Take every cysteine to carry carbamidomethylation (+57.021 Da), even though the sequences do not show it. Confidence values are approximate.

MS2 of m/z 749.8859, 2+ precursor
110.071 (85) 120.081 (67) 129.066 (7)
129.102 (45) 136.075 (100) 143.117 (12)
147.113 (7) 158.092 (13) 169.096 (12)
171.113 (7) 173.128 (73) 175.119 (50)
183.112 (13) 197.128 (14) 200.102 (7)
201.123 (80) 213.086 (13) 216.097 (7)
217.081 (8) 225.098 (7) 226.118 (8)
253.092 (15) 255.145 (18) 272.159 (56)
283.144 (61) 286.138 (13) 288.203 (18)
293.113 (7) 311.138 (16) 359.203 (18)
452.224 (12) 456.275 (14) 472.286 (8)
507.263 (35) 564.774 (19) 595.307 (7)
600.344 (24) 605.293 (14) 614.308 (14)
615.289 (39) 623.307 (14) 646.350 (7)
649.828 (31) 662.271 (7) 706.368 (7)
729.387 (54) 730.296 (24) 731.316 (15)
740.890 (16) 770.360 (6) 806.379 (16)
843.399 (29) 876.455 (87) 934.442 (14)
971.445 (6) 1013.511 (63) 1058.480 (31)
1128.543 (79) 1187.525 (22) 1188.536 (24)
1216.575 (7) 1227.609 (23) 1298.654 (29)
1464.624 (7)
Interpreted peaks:
- 876.455: y7
- 110.071: imm. H
- 201.123: b2
- 1128.543: y9
- 173.128: a2
- 120.081: imm. F
- 1013.511: y8
- 272.159: b3
- 729.387: y6
- 175.119: y1
- 507.263: y8^2+
- 649.828: y11^2+
- 1298.654: y11
- 600.344: y5
- 1227.609: b11
- 564.774: y9^2+
- 255.145: y2-NH3
- 359.203: y3
- 253.092: int(DH)
- 614.308: b11^2+
- 623.307: b6
- 183.112: b2-H2O
- 158.092: y1-NH3
- 286.138: int(AVD)
- 143.117: int(AV-CO)
- 472.286: y4
- 706.368: y12^2+
- 171.113: int(AV)
- 225.098: int(DH-CO)
Peptide candidates:
* SLAVDHFEQLSPR: 99%
Elemental formula: C66H103N19O21 | Calculated monoisotopic mass: 1497.7576 Da | Organism: Mytilus edulis | Residues the ladder does not order: none
Looks chimeric with: FYESQIDYYNR [z=2] - b2 311.138, y3 452.224, y4 615.289, y6 843.399, y9 1187.525

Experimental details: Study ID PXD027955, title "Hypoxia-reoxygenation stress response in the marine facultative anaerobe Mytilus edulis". Sample source (organism): Mytilus edulis. Sample conditions: material: digestive gland mitochondria; extract: phosphoprotein enrichment; treatment: hypoxia-reoxygenation (10 min anoxia, 15 min reoxygenation). The enzyme used for digestion was trypsin. Acquired on Q Exactive.